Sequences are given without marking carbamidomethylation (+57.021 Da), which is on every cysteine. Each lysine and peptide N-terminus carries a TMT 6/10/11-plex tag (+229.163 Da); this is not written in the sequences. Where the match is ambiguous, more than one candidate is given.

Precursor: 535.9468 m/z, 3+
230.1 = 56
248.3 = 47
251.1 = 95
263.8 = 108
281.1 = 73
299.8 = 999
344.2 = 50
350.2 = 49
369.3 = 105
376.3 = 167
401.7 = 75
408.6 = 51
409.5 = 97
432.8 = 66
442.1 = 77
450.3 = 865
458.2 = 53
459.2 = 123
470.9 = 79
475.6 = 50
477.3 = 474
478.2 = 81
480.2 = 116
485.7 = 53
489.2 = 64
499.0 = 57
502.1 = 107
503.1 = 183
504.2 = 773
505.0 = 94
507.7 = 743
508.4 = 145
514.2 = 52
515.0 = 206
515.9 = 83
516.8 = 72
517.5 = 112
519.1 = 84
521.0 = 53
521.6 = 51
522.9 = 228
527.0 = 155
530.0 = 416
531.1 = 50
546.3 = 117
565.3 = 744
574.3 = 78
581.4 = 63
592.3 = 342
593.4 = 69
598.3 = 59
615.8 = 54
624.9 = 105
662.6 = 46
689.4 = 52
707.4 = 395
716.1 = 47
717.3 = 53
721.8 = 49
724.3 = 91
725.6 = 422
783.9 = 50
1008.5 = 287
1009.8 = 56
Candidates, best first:
1. RPDWDDDTK, probability 99%
Modified residues: only the fixed ones | Formula: C64[13C]8H110N16[15N]2O23 | Share of listed intensity explained: 53% | Bond coverage: 5 of 8 | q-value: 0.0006 | Stretches of unproven order: R1-D3, W4-D5
Explained peaks:
230.1 = 56 [?]
248.3 = 47 [?]
251.1 = 95 [?]
263.8 = 108 [?]
281.1 = 73 [?]
299.8 = 999 [b3^2+]
344.2 = 50 [?]
350.2 = 49 [?]
369.3 = 105 [?]
376.3 = 167 [y1]
401.7 = 75 [?]
408.6 = 51 [?]
409.5 = 97 [?]
432.8 = 66 [?]
442.1 = 77 [?]
450.3 = 865 [b5^2+]
458.2 = 53 [?]
459.2 = 123 [?]
470.9 = 79 [?]
475.6 = 50 [?]
477.3 = 474 [y2]
478.2 = 81 [y2 13C]
480.2 = 116 [?]
485.7 = 53 [?]
489.2 = 64 [?]
499.0 = 57 [?]
502.1 = 107 [?]
503.1 = 183 [?]
504.2 = 773 [?]
505.0 = 94 [?]
507.7 = 743 [b6^2+]
508.4 = 145 [?]
514.2 = 52 [?]
515.0 = 206 [?]
515.9 = 83 [?]
516.8 = 72 [?]
517.5 = 112 [?]
519.1 = 84 [?]
521.0 = 53 [?]
521.6 = 51 [?]
522.9 = 228 [?]
527.0 = 155 [?]
530.0 = 416 [prec-H2O^3+]
531.1 = 50 [?]
546.3 = 117 [?]
565.3 = 744 [b7^2+]
574.3 = 78 [y3-H2O]
581.4 = 63 [?]
592.3 = 342 [y3]
593.4 = 69 [y3 13C]
598.3 = 59 [b3]
615.8 = 54 [b8^2+]
624.9 = 105 [?]
662.6 = 46 [?]
689.4 = 52 [y4-H2O]
707.4 = 395 [y4]
716.1 = 47 [?]
717.3 = 53 [?]
721.8 = 49 [?]
724.3 = 91 [?]
725.6 = 422 [?]
783.9 = 50 [?]
1008.5 = 287 [y6]
1009.8 = 56 [?]

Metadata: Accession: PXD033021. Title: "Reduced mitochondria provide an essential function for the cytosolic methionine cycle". This one is from Paratrimastix pyriformis. Experimental condition: material: cells; tmt channels: differential centrifugation subcellular fractions (LOPIT). Protease used: trypsin. The fragmentation method was CID, and the measurements were made on Orbitrap Fusion. Fragment m/z values are accurate only to about 0.5.